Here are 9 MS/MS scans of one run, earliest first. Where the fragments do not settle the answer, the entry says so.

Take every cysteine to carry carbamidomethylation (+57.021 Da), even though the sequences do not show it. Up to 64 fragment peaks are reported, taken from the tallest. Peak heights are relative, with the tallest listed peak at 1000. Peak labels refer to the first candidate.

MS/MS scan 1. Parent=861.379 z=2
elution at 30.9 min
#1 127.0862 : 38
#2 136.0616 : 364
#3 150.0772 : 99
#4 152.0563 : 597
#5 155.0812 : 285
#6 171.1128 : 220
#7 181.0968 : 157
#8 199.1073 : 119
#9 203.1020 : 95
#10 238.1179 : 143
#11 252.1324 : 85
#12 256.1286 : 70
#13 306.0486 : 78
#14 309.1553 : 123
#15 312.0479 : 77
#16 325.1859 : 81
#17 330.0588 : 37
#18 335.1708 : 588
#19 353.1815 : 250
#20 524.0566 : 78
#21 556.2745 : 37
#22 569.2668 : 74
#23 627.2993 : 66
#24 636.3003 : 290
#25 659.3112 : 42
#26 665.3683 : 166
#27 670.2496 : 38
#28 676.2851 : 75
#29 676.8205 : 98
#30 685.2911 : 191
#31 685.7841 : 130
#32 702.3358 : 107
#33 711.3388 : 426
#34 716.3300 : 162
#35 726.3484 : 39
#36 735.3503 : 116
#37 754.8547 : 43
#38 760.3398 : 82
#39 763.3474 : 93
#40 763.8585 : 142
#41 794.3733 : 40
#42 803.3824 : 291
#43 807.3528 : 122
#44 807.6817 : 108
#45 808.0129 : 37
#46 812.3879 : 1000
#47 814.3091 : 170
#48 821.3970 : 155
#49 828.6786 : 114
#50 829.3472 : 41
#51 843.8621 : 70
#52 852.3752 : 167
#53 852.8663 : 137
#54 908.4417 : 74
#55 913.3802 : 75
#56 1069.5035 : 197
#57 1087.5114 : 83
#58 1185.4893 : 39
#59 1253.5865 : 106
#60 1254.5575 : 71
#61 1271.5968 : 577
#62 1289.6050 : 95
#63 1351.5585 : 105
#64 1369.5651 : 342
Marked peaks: y2 +PS = 203.1020 | y6 = 670.2496 | y8 +GS = 814.3091 | y9 +V = 913.3802 | y12 +GTN = 1185.4893 | y14 +PS = 1369.5651 | y14^2+ = 685.2911 | b2 +PG = 155.0812 | b3 +P = 252.1324 | b4 +T = 353.1815 | b10 = 908.4417 | b15^2+ = 676.8205 | b16^2+ +S[Phospho] = 760.3398 | y7-98 = 659.3112 | y8-98 = 716.3300 | y12-98 = 1087.5114 | y14-98 = 1271.5968 | y14-18 = 1351.5585 | y14-98^2+ = 636.3003 | y14-18^2+ = 676.2851 | y16-98^2+ = 735.3503 | y17-98^2+ = 763.8585 | b4-18 = 335.1708 | b16-98^2+ = 711.3388 | a2 = 127.0862 | a4 = 325.1859 | precursor-98^2+ = 812.3879 | precursor-18^2+ = 852.3752 | precursor-17^2+ = 852.8663 | int. PT-28 = 171.1128 | int. PT-18 = 181.0968 | int. PT = 199.1073 | int. GPT-18 = 238.1179 | int. GPT = 256.1286 | int. PSGTNV = 556.2745
Shortlist:
#1 PGPTPSGTNVGSSGRS[Phospho]PS, strong, 95%

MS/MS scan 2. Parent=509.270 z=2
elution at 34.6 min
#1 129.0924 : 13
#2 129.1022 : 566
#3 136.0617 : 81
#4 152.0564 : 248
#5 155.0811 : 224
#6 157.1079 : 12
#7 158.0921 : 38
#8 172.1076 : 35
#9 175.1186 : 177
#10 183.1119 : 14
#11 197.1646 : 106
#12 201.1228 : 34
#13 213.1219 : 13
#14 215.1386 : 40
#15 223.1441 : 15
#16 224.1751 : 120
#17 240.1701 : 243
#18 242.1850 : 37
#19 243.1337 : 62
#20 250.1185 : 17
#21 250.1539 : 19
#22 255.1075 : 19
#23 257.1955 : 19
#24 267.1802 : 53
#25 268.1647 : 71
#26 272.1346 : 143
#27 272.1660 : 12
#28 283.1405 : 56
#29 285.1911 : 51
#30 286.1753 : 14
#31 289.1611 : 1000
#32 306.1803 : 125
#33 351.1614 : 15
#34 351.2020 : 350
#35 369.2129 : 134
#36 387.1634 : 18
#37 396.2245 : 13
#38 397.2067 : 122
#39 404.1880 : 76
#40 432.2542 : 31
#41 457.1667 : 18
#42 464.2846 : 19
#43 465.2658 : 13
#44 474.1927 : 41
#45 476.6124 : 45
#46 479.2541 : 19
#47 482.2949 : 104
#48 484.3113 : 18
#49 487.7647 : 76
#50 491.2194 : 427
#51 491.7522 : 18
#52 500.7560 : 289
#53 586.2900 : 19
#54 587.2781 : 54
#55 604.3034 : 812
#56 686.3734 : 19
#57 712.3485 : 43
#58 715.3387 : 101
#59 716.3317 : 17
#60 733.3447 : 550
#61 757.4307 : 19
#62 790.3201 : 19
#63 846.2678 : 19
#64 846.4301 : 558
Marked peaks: y1 +R = 175.1186 | y2 +N = 289.1611 | y3 +D = 404.1880 | y4 +S = 491.2194 | y5 +L = 604.3034 | y6 +E = 733.3447 | y7 +L = 846.4301 | b1 +[Carbamyl]-K = 172.1076 | b2 +L = 285.1911 | y1-18 = 157.1079 | y1-17 = 158.0921 | y2-17 = 272.1346 | y3-17 = 387.1634 | y4-17 = 474.1927 | y5-18 = 586.2900 | y5-17 = 587.2781 | y6-18 = 715.3387 | b2-18 = 267.1802 | b2-17 = 268.1647 | b3-18 = 396.2245 | b3-17 = 397.2067 | b6-17 = 712.3485 | a2 = 257.1955 | precursor-17^2+ = 500.7560 | int. LS-18 = 183.1119 | int. LS = 201.1228 | int. LE-28 = 215.1386 | int. LE = 243.1337
Shortlist:
#1 [Carbamyl]-KLELSDNR, strong, 90%

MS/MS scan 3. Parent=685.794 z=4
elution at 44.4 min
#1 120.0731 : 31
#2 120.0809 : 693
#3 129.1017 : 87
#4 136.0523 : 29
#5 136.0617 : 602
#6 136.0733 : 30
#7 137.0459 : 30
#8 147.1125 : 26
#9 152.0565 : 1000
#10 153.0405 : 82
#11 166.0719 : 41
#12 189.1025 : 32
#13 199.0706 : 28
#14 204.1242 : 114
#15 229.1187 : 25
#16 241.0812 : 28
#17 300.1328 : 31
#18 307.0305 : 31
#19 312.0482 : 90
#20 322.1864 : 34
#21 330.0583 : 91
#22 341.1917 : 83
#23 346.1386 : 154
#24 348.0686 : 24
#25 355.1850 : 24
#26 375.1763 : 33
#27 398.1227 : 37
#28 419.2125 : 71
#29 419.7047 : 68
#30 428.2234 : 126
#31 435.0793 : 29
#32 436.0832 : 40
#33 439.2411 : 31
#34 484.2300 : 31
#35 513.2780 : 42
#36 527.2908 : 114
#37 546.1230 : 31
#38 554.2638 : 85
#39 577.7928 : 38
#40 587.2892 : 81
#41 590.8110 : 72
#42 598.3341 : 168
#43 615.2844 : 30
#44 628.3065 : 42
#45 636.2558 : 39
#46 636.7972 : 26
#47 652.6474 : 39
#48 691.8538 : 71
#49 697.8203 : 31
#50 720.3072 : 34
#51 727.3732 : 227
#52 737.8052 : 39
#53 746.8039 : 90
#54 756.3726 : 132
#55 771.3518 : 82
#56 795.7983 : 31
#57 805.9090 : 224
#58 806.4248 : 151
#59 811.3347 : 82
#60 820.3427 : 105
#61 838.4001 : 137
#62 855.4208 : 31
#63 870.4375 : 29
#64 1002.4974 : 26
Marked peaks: y1 +K = 147.1125 | y3 +HG = 341.1917 | y4 +S = 428.2234 | y5 +V = 527.2908 | y6 +A = 598.3341 | y7 +E = 727.3732 | y8 +Q = 855.4208 | y9 +F = 1002.4974 | b14^2+ = 795.7983 | y1-18 = 129.1017 | y7-18^2+ = 355.1850 | y8-17 = 838.4001 | y8-18^2+ = 419.2125 | y8-17^2+ = 419.7047 | b2-17^2+ = 120.0809 | b4-18 = 439.2411 | b5-18 = 554.2638 | b14-98^2+ = 746.8039 | b15-98^2+ = 820.3427
Shortlist:
#1 RVNSN[Deamidated]GKES[Phospho]PGS[Phospho]SEFFQEAVSHGK picked at isotope +1, strong, 85%

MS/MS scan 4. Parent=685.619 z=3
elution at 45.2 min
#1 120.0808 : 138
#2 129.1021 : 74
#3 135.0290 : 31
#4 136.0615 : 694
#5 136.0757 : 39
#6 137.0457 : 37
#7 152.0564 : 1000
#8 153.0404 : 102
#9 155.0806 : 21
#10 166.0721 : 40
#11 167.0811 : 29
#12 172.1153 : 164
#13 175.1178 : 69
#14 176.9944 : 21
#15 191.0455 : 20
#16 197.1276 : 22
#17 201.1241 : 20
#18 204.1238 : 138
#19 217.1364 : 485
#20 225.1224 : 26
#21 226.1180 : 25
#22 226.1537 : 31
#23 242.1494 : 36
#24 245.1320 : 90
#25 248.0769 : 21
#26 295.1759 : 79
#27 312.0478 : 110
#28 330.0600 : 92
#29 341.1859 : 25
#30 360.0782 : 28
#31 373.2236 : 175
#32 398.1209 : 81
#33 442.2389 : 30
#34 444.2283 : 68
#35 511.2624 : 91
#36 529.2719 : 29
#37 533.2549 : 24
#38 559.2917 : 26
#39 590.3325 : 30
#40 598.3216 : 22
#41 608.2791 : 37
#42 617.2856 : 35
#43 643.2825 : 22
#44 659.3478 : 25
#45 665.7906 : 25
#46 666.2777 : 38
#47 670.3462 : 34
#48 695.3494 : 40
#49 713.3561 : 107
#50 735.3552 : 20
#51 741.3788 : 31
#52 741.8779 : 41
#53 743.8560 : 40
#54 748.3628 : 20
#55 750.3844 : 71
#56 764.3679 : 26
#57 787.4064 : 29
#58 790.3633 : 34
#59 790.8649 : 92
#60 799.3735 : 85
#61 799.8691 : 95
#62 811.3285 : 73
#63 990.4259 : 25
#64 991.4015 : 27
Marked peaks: y1 +R = 175.1178 | y3 +PT = 373.2236 | y7 = 811.3285 | y11^2+ = 666.2777 | b2 +ML = 245.1320 | b4 +QA = 444.2283 | y4-98 = 442.2389 | y5-98 = 529.2719 | y7-98 = 713.3561 | y11-98^2+ = 617.2856 | a2 = 217.1364
Shortlist:
#1 MLQAIS[Phospho]PKQS[Phospho]PSSS[Phospho]PTR, weak, 60%
#2 MLQAIS[Phospho]PKQS[Phospho]PSS[Phospho]SPTR, very weak, 5%

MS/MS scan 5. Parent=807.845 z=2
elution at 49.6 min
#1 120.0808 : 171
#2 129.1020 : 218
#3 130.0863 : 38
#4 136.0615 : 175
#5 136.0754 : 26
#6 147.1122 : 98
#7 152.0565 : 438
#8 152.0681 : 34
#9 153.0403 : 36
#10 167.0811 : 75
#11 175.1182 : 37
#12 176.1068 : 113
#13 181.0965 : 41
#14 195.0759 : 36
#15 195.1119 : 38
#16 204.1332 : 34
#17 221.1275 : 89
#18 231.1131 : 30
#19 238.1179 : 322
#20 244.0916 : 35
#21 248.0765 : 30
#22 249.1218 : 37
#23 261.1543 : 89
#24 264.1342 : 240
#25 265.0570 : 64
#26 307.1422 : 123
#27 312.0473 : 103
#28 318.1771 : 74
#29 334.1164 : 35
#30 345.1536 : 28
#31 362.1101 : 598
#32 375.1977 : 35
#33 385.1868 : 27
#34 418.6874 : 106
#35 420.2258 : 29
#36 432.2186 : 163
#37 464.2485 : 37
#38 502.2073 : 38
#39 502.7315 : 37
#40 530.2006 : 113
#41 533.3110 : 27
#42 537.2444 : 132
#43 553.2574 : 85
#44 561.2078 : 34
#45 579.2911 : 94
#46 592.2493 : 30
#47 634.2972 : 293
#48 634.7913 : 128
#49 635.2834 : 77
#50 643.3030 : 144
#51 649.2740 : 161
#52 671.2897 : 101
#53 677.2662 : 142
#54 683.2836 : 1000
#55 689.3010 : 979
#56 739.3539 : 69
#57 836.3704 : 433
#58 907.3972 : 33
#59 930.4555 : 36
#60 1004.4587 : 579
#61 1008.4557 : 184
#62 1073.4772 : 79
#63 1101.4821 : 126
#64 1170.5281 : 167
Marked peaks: y1 +K = 147.1122 | y2 +G = 204.1332 | y3 +G = 261.1543 | y4 +G = 318.1771 | y5 +G = 375.1977 | y6 +G = 432.2186 | y7 +C = 592.2493 | y8 +P = 689.3010 | y8^2+ = 345.1536 | y9 +F = 836.3704 | y9^2+ = 418.6874 | y10 +A = 907.3972 | y11 +P = 1004.4587 | y11^2+ = 502.7315 | y14^2+ +PPS[Phospho] = 683.2836 | b2 +FT = 249.1218 | y1-18 = 129.1020 | y1-17 = 130.0863 | y12-98 = 1073.4772 | y12-98^2+ = 537.2444 | y13-98 = 1170.5281 | y14-98^2+ = 634.2972 | b2-18 = 231.1131 | a2 = 221.1275 | int. PP = 195.1119 | int. PS[Phospho] = 265.0570 | int. PPS[Phospho] = 362.1101 | int. PPS[Phospho]PA = 530.2006 | int. PPS[Phospho]PAF = 677.2662 | imm F = 120.0808
Shortlist:
#1 FTPPS[Phospho]PAFPCGGGGGK picked at isotope +1, very strong, 99%

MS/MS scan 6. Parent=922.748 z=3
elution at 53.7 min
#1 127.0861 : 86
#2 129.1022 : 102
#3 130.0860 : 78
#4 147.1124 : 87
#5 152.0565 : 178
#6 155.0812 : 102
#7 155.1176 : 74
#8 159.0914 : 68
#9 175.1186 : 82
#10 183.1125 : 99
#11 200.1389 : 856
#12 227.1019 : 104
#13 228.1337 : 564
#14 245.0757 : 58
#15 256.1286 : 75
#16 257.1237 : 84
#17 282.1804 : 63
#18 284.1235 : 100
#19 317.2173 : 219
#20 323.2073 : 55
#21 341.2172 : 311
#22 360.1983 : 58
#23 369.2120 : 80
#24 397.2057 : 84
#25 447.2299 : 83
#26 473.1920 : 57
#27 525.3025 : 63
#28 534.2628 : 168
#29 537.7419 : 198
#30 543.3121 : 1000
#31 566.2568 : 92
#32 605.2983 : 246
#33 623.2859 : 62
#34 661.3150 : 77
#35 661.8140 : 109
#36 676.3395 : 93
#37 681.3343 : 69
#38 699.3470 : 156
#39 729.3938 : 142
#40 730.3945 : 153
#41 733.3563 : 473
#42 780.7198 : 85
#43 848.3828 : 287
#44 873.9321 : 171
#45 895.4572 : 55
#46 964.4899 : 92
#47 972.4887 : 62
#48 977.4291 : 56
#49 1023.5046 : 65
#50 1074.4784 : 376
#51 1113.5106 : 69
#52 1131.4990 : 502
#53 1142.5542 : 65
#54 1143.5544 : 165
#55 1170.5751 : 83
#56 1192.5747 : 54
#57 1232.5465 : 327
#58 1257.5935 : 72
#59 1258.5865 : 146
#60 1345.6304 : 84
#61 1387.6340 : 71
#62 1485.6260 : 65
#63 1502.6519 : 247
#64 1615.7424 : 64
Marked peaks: y1 +R = 175.1186 | y4 +GAG = 360.1983 | y5 +S = 447.2299 | y6 +S = 534.2628 | y7 +A = 605.2983 | y8 +A = 676.3395 | y9 +G = 733.3563 | y10 +D = 848.3828 | y11 +E = 977.4291 | y12 +P = 1074.4784 | y12^2+ = 537.7419 | y13 +G = 1131.4990 | y13^2+ = 566.2568 | y14 +T = 1232.5465 | y15 +L = 1345.6304 | b2 +GP = 155.0812 | b3 +T = 256.1286 | b6 +WKE = 699.3470 | b8 +PV = 895.4572 | b6-18 = 681.3343 | b9-98 = 964.4899 | b11-98 = 1192.5747 | b12-98^2+ = 661.3150 | a2 = 127.0861 | a3 = 228.1337 | int. EP = 227.1019 | int. ED = 245.0757 | int. GPE = 284.1235 | int. LTGP = 369.2120 | imm W = 159.0914 | b12-98^2+ iso1 = 661.8140
Shortlist:
#1 GPTWKEPVS[Phospho]PMELTGPEDGAASSGAGR picked at isotope +2, very strong, 99%

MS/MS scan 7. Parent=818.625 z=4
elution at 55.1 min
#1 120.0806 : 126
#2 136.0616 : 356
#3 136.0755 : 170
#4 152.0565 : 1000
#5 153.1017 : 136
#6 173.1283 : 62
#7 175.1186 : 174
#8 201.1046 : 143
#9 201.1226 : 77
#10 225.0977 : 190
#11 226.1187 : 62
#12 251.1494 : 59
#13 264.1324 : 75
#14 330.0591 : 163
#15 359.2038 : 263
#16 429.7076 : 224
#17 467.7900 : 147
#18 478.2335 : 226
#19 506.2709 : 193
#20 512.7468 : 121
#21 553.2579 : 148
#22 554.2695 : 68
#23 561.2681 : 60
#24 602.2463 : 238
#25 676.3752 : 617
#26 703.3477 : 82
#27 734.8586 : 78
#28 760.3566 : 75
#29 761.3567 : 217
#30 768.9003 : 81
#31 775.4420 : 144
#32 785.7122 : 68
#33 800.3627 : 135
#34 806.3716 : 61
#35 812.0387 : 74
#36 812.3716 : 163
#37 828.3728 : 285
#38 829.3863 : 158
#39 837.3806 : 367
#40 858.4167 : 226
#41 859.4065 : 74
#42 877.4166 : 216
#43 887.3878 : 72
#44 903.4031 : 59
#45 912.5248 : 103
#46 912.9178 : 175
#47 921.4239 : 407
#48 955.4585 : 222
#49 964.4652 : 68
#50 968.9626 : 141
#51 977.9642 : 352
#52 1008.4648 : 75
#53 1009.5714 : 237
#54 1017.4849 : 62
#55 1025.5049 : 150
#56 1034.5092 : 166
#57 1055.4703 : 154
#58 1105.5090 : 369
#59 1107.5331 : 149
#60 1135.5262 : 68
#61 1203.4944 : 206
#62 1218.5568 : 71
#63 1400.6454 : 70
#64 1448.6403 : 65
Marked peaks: y1 +R = 175.1186 | y3 +PS = 359.2038 | y4 +F = 506.2709 | y10 = 1203.4944 | y10^2+ = 602.2463 | b12 = 1448.6403 | b14^2+ +PQ = 837.3806 | b16^2+ +PA = 921.4239 | b17^2+ +L = 977.9642 | b18^2+ +L = 1034.5092 | y6-98 = 703.3477 | y8-98 = 877.4166 | y9-98 = 1008.4648 | y10-98 = 1105.5090 | y10-98^2+ = 553.2579 | b14-18^2+ = 828.3728 | b16-17^2+ = 912.9178 | b17-18^2+ = 968.9626 | b18-18^2+ = 1025.5049 | imm F = 120.0806
Shortlist:
#1 ENDEDDVHQRPLPQPALLPMSSNT[Phospho]FPSR picked at isotope +1, weak, 40%
#2 ENDEDDVHQRPLPQPALLPMS[Phospho]SNTFPSR picked at isotope +1, very weak, 30%
#3 ENDEDDVHQRPLPQPALLPMSS[Phospho]NTFPSR picked at isotope +1, very weak, 20%

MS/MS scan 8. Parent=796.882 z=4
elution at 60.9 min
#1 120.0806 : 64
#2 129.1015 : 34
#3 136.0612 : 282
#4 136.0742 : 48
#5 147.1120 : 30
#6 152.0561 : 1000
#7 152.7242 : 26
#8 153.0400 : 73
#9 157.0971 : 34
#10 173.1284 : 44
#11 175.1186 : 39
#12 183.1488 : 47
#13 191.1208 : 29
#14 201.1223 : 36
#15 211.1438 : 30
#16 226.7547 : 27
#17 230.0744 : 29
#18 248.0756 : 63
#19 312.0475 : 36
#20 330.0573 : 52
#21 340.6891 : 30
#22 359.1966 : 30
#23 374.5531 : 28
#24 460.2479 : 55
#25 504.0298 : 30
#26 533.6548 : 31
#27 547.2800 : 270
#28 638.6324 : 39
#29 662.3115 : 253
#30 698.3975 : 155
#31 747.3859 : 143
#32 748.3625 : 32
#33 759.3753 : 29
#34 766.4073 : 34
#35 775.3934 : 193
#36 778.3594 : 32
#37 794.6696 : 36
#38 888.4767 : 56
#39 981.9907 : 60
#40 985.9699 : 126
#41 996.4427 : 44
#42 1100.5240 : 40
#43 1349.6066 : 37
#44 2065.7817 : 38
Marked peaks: y1 +R = 175.1186 | y4 +PTS = 460.2479 | y5 +S = 547.2800 | y6 +D = 662.3115 | y7 +L = 775.3934 | y8 +L = 888.4767 | b2 +SL = 201.1223 | y20-18^2+ = 1100.5240 | a2 = 173.1284 | imm F = 120.0806
Shortlist:
#1 SLSFSGFPSGHHQPPGGLES[Phospho]PLLLDSPTSR, weak, 45%
#2 SLS[Phospho]FSGFPSGHHQPPGGLESPLLLDSPTSR, very weak, 5%
#3 SLSFS[Phospho]GFPSGHHQPPGGLESPLLLDSPTSR, very weak, 5%

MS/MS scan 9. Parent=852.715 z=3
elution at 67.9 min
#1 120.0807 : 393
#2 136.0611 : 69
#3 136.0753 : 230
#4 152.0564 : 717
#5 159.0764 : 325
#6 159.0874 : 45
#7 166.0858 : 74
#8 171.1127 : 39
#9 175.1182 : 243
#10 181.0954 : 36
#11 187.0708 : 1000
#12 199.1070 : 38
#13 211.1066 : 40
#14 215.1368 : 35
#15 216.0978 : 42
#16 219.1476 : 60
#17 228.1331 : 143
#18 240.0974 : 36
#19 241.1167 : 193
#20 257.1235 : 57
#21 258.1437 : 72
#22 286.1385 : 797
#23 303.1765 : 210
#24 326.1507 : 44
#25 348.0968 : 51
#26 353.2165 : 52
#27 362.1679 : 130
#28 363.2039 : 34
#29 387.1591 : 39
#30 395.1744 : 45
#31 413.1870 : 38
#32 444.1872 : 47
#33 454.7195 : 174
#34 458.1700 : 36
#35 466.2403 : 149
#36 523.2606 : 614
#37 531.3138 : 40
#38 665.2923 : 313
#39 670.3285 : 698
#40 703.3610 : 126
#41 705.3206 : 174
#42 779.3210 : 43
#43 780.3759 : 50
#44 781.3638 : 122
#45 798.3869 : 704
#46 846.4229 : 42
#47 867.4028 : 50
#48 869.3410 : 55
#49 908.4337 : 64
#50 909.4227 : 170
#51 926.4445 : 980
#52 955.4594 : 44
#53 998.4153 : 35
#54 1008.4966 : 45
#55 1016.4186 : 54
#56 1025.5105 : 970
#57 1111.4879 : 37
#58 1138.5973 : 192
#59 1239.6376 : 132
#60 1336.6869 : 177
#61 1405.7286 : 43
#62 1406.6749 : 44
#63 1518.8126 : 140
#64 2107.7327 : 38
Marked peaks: y1 +R = 175.1182 | y2 +Q = 303.1765 | y3 +Y = 466.2403 | y4 +G = 523.2606 | y5 +F = 670.3285 | y6 +Q = 798.3869 | y7 +Q = 926.4445 | y8 +V = 1025.5105 | y9 +I = 1138.5973 | y10 +T = 1239.6376 | y11 +P = 1336.6869 | b2 +DA = 187.0708 | b3 +V = 286.1385 | b8 = 779.3210 | y6-17 = 781.3638 | y7-17 = 909.4227 | y12-98 = 1405.7286 | y12-98^2+ = 703.3610 | y13-98 = 1518.8126 | y17-98^2+ = 955.4594 | a2 = 159.0764 | a3 = 258.1437 | int. AV = 171.1127 | int. PT-18 = 181.0954 | int. PT = 199.1070 | int. TI = 215.1368 | int. VQ = 228.1331 | int. QQ = 257.1235 | int. VFD = 362.1679 | imm F = 120.0807 | imm Y = 136.0753
Shortlist:
#1 DAVFDGSSCIS[Phospho]PTIVQQFGYQR picked at isotope +1, very strong, 99%

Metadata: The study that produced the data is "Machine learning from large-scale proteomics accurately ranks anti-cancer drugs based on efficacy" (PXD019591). Taxonomy: Homo sapiens. Sample conditions: material: cancer cell line. Digest: trypsin. Spectra were acquired by HCD fragmentation; the instrument was Q Exactive Plus.